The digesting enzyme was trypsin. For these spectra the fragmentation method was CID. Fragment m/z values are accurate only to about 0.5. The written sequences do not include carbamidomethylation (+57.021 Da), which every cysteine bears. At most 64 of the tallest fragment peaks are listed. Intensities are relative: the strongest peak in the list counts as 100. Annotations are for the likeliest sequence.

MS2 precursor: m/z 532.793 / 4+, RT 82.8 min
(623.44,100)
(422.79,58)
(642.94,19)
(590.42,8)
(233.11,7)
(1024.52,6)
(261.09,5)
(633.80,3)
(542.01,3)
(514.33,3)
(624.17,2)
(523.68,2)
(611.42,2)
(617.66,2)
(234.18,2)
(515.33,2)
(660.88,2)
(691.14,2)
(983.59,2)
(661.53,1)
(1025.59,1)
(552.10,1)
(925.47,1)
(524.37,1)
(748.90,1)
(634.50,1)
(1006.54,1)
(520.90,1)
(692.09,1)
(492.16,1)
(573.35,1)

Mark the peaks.
y7 2+ = 422.79, y9 2+ +SD = 523.68, y15 3+ = 590.42, y16 3+ +V = 623.44, b2 +FI = 261.09, b9 2+ = 542.01, b11 2+ +SD = 642.94, b11-H2O 2+ = 633.80, a2 = 233.11

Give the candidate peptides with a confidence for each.
FIVDK[Label:13C(6)15N(2)]ENEVSDPK[Label:13C(6)15N(2)]ELIAR[Label:13C(6)15N(4)]
Chance of being right: 0.99

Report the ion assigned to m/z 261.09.
m/z 261.09 is labelled b2, which refers to the first 2 residues (FI), charge 1+.

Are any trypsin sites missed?
Zero missed sites.

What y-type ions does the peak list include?
y7, y9, y15 and y16.